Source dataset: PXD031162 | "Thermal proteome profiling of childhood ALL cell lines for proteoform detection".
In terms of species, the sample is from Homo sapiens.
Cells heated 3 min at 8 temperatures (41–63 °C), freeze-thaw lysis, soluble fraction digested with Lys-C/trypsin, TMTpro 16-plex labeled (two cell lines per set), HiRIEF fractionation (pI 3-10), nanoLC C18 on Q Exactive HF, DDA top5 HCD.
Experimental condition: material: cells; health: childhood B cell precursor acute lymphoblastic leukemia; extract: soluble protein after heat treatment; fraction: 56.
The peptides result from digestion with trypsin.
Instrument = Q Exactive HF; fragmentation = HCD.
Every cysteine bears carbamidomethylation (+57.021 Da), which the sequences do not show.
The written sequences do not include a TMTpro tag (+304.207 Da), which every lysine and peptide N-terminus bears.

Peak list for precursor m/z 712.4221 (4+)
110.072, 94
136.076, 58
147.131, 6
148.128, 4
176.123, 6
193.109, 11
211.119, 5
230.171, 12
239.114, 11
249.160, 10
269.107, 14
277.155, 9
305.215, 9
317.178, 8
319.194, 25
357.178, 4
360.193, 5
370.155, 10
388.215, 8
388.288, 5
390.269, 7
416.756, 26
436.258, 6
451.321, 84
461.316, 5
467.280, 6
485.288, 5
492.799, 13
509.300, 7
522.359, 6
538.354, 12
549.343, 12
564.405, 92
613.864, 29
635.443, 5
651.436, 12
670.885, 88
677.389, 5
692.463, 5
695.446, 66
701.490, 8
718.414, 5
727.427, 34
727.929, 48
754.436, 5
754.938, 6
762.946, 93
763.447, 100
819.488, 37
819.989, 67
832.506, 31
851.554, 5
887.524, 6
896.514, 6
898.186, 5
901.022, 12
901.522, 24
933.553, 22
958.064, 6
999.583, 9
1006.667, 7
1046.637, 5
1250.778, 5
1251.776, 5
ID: RPNQALLENIALYLTHMLK, 99%
Calculated monoisotopic mass: 2845.6497 Da | Precursor mass error: +3.4 ppm | Explained intensity: 84% | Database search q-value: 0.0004 | Protein match: Cysteine--tRNA ligase, cytoplasmic (CARS1, P49589) | Observed mass: 2845.659 Da | Residues the ladder does not order: P2-A5
Annotated peaks:
110.072, 94 immonium H
136.076, 58 immonium Y
147.131, 6 ?
148.128, 4 ?
176.123, 6 ?
193.109, 11 ?
211.119, 5 int. TH-CO
230.171, 12 ?
239.114, 11 int. TH
249.160, 10 int. LY-CO
269.107, 14 int. HM
277.155, 9 int. LY
305.215, 9 cleaved tag
317.178, 8 ?
319.194, 25 ?
357.178, 4 int. LEN
360.193, 5 ?
370.155, 10 int. THM
388.215, 8 ?
388.288, 5 ?
390.269, 7 ?
416.756, 26 y4^2
436.258, 6 b5^2
451.321, 84 y1
461.316, 5 b1
467.280, 6 y5^2
485.288, 5 ?
492.799, 13 b6^2
509.300, 7 ?
522.359, 6 ?
538.354, 12 ?
549.343, 12 b7^2
564.405, 92 y2
613.864, 29 b8^2
635.443, 5 ?
651.436, 12 ?
670.885, 88 b9^2
677.389, 5 ?
692.463, 5 ?
695.446, 66 y3
701.490, 8 ?
718.414, 5 ?
727.427, 34 b10^2
727.929, 48 b10^2+i
754.436, 5 b11-NH3^2
754.938, 6 b11-NH3^2+i
762.946, 93 b11^2
763.447, 100 b11^2+i
819.488, 37 b12^2
819.989, 67 b12^2+i
832.506, 31 y4
851.554, 5 ?
887.524, 6 ?
896.514, 6 ?
898.186, 5 ?
901.022, 12 b13^2
901.522, 24 b13^2+i
933.553, 22 y5
958.064, 6 ?
999.583, 9 ?
1006.667, 7 ?
1046.637, 5 y6
1250.778, 5 ?
1251.776, 5 ?